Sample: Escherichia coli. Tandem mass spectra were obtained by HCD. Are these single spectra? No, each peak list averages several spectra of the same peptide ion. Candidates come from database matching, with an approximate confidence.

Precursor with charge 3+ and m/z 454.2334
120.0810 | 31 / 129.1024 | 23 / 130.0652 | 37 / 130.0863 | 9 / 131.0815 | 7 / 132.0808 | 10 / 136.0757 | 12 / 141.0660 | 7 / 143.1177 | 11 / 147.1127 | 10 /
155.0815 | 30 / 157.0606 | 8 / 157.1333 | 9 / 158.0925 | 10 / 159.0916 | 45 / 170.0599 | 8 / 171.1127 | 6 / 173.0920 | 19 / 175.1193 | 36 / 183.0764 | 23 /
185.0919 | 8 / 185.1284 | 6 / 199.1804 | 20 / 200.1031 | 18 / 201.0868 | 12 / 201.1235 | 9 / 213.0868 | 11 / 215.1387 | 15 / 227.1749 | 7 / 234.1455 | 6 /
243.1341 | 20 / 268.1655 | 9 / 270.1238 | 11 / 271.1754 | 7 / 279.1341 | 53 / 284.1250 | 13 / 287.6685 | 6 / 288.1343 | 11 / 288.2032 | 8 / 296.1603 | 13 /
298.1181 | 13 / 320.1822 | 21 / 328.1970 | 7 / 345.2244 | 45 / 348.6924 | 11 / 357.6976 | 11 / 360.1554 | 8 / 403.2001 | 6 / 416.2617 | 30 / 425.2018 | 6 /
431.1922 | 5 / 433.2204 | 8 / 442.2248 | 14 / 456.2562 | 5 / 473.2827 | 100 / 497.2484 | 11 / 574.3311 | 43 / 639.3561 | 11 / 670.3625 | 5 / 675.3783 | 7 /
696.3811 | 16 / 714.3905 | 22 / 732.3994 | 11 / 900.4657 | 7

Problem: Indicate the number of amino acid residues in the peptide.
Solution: A total of 13 residues.

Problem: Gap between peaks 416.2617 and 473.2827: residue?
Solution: The gap amounts to 57.0210; the matching residue is glycine (G) at residue mass 57.0215.

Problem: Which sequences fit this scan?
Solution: EALEWGTTGAGLR, very strong, 99%

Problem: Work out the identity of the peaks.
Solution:
  143.12 int GL-CO
  157.13 int AL-CO
  158.09 y1-NH3
  159.09 imm W
  171.11 int GL
  173.09 a2
  175.12 y1
  183.08 b2-H2O
  185.13 int AL
  201.09 b2
  215.14 int LE-CO
  243.13 int LE
  271.18 y2-NH3
  287.67 y6++
  288.20 y2
  296.16 b3-H2O
  328.20 y3-NH3
  345.22 y3
  357.70 y8-H2O++
  416.26 y4
  425.20 b4-H2O
  456.26 y5-NH3
  473.28 y5
  574.33 y6
  675.38 y7
  714.39 y8-H2O
  732.40 y8
  900.47 y9-H2O

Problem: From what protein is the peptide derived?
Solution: NADH-quinone oxidoreductase subunit C/D (nuoC, P33599), residues 414 to 426.

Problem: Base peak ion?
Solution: Ion y5 is the peak at m/z 473.2827: the last 5 residues (GAGLR), charge 1+.

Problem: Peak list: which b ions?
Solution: b2.

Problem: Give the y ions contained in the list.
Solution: y1, y2, y3, y4, y5, y6, y7 and y8.